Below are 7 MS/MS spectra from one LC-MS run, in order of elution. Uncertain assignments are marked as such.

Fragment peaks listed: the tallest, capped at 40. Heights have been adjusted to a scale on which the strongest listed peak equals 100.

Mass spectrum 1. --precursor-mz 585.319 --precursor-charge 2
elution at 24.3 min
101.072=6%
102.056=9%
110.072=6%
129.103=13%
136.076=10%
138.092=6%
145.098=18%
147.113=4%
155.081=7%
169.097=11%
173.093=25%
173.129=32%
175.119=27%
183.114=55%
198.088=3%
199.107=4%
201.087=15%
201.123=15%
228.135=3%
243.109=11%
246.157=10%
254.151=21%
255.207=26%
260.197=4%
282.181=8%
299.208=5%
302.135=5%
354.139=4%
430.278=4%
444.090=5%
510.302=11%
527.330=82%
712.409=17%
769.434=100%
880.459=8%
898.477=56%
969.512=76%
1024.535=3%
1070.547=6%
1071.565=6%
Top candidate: VTAEGGQPAIAR (confidence 99%)
Modified residues: none | Calculated mass: 1168.6200 Da | Protein match: DNA-directed RNA polymerase subunit beta' (rpoC, A0AA87NRH8)
Fragment annotation: 101.072 immonium Q; 102.056 immonium E; 145.098 internal TA-CO; 155.081 internal TA-H2O; 169.097 internal PA; 173.093 internal TA; 173.129 a(2); 175.119 y(1); 183.114 b(2)-H2O; 201.087 internal AE; 201.123 b(2); 243.109 internal GGQ; 246.157 y(2); 254.151 b(3)-H2O; 282.181 internal PAI; 302.135 internal TAE; 430.278 y(4); 510.302 y(5)-NH3; 527.330 y(5); 712.409 y(7); 769.434 y(8); 880.459 y(9)-H2O; 898.477 y(9); 969.512 y(10)

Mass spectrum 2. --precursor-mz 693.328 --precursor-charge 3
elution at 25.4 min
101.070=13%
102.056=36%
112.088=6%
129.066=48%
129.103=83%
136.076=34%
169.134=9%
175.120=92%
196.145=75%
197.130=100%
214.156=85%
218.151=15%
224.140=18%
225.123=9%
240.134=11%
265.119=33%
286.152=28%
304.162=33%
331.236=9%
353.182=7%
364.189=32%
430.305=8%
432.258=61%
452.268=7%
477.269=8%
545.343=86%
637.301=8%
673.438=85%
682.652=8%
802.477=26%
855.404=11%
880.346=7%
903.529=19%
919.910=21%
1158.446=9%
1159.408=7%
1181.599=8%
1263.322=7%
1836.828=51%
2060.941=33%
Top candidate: QIENSSSEYDTEKLKER with a sodium ion in place of a proton (+21.982 Da); the site is not settled (confidence 90%)
Protein match: Chaperonin GroEL (groEL, A0AA87TFM2)
Fragment annotation: 101.070 a(1); 102.056 immonium E; 112.088 immonium R-NH3; 136.076 immonium Y; 175.120 y(1); 214.156 a(2); 224.140 b(2)-H2O; 225.123 b(2)-NH3; 286.152 y(2)-H2O; 304.162 y(2); 353.182 b(3)-H2O; 432.258 y(3); 452.268 y(7)++; 545.343 y(4); 673.438 y(5); 802.477 y(6); 903.529 y(7); 1836.828 y(15)

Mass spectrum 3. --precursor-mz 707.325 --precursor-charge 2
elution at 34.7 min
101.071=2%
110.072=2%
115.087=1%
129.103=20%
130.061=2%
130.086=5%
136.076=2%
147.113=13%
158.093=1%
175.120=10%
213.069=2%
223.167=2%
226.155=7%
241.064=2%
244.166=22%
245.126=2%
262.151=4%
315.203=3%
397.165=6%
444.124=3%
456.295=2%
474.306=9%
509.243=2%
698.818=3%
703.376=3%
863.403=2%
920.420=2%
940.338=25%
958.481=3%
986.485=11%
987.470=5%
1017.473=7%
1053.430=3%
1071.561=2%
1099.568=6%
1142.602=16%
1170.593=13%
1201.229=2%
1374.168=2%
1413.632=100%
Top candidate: C[Pyro-carbamidomethyl]PRPGC[Carbamidomethyl]GGDIVSR (confidence 75%)
Fragment annotation: 158.093 y(1)-NH3; 175.120 y(1); 213.069 a(2); 241.064 b(2); 245.126 y(2)-NH3; 262.151 y(2); 397.165 b(3); 456.295 y(4)-H2O; 474.306 y(4); 509.243 y(10)++; 698.818 parent-NH3++; 703.376 y(7); 863.403 y(8); 920.420 y(9); 940.338 b(9); 1017.473 y(10); 1053.430 b(10); 1413.632 parent

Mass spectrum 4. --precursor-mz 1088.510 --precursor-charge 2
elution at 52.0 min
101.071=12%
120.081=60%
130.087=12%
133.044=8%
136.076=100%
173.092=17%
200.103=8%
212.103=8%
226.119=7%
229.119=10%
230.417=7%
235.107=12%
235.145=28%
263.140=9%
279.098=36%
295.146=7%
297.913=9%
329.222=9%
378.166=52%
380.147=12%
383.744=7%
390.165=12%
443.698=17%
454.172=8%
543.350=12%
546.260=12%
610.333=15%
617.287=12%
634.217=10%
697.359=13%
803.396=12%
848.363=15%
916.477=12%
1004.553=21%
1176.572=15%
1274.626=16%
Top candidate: VYDFFNDTEQLEENRQK via the M+1 peak (confidence 90%)
Modified residues: none | Calculated mass: 2173.9916 Da | Protein match: Lipoprotein (HMPREF9195_00358, A0AA87NT64)
Fragment annotation: 101.071 immonium Q; 120.081 immonium F; 130.087 y(1)-NH3; 136.076 immonium Y; 235.145 a(2); 263.140 b(2); 279.098 internal YD; 378.166 b(3); 803.396 y(6); 916.477 y(7); 1274.626 y(10)

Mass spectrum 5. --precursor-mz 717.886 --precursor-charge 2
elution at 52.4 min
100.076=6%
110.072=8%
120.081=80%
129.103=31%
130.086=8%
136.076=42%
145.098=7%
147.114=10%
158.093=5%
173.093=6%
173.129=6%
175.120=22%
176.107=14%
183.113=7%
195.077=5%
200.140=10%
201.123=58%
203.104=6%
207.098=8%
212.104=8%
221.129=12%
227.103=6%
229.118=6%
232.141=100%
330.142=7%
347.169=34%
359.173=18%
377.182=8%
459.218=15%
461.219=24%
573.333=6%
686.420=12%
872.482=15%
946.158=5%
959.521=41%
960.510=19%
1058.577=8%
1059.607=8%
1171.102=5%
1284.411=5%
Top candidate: FTQVSGEILLN[Deamidated]GR (confidence 99%)
Modified residues: deamidation on N11 | Calculated mass: 1433.7514 Da | Protein match: Oligopeptide/dipeptide ABC transporter, ATP-binding protein domain (HMPREF9195_01697, A0AA87TFU5)
Fragment annotation: 120.081 immonium F; 158.093 y(1)-NH3; 175.120 y(1); 201.123 internal LN[Deamidated]-CO; 221.129 a(2); 229.118 internal LN[Deamidated]; 232.141 y(2); 330.142 y(3)-NH3; 347.169 y(3); 359.173 b(3)-H2O; 377.182 b(3); 459.218 b(4)-NH3; 573.333 y(5); 686.420 y(6); 872.482 y(8); 959.521 y(9); 1058.577 y(10)

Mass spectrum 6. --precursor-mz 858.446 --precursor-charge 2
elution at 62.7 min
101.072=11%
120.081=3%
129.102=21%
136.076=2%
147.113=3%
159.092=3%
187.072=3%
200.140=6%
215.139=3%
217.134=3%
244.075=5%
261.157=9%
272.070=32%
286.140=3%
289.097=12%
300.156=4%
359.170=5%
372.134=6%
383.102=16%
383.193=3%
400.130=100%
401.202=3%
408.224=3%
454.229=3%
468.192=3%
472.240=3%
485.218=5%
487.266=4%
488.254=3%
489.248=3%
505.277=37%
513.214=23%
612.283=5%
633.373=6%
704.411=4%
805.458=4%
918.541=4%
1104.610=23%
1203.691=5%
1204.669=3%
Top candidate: C[Carbamidomethyl]QQ[Ammonia-loss]LVGELTAKPFNK (confidence 70%); C[Carbamidomethyl]Q[Ammonia-loss]QLVGELTAKPFNK (confidence 5%)
Localization is not certain.
Fragment annotation (first sequence): 101.072 immonium Q; 120.081 immonium F; 129.102 y(1)-H2O; 147.113 y(1); 187.072 internal GE; 200.140 internal AK; 215.139 internal LT; 261.157 y(2); 272.070 b(2)-NH3; 286.140 internal VGE; 289.097 b(2); 300.156 internal GEL; 359.170 internal PFN; 372.134 a(3); 383.102 b(3)-NH3; 400.130 b(3); 401.202 internal GELT; 408.224 y(3); 485.218 a(4); 487.266 y(4)-H2O; 488.254 y(4)-NH3; 505.277 y(4); 513.214 b(4); 612.283 b(5); 633.373 y(5); 704.411 y(6); 805.458 y(7); 918.541 y(8); 1104.610 y(10)

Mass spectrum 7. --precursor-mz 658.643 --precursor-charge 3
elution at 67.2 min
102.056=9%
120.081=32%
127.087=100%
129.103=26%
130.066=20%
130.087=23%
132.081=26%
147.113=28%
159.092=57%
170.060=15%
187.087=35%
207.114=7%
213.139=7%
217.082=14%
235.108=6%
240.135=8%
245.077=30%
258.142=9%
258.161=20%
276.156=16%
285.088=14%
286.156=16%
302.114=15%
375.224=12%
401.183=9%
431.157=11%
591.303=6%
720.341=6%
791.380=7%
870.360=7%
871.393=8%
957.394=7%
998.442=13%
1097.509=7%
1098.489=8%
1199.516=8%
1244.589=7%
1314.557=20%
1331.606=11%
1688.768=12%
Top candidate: unassigned

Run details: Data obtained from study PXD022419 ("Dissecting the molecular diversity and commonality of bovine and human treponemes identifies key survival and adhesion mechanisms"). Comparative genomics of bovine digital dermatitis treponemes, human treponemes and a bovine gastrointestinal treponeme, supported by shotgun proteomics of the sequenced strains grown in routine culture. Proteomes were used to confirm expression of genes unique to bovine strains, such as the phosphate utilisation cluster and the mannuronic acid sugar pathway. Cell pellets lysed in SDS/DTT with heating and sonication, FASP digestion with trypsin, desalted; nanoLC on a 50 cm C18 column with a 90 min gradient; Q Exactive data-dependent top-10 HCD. Sample details: material: cell pellet. Proteins were cut into peptides with trypsin. The peptides were measured on Q Exactive.